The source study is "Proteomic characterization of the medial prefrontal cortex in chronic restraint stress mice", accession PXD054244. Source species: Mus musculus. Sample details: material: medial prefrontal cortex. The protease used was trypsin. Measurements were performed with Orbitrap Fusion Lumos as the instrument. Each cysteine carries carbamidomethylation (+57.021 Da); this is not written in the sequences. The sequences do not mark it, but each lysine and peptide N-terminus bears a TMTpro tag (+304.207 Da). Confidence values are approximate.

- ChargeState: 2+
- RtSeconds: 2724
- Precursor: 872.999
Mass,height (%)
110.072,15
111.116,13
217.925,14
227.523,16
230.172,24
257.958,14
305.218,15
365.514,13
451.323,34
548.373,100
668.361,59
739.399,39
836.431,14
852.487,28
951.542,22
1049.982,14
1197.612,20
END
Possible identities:
1. TFDAIVMDPK	99%
Modified residues: only the fixed ones; Elemental formula: C67[13C]14H131N13[15N]4O22S; Theoretical neutral mass: 1743.9726 Da; Intensity explained: 70%; Backbone bonds with an ion: 6 of 9; Source protein: Protein disulfide-isomerase A4 (Pdia4, P08003); Position in protein: 527-536; Order not fixed by the main ion series: T1-D3, M7-D8
Fragment assignments: 451.323 = y1 +K, 548.373 = y2 +P, 668.361 = b3 +TFD, 739.399 = b4 +A, 852.487 = b5 +I, 951.542 = b6 +V, 1197.612 = b8 +MD, 305.218 = tag ion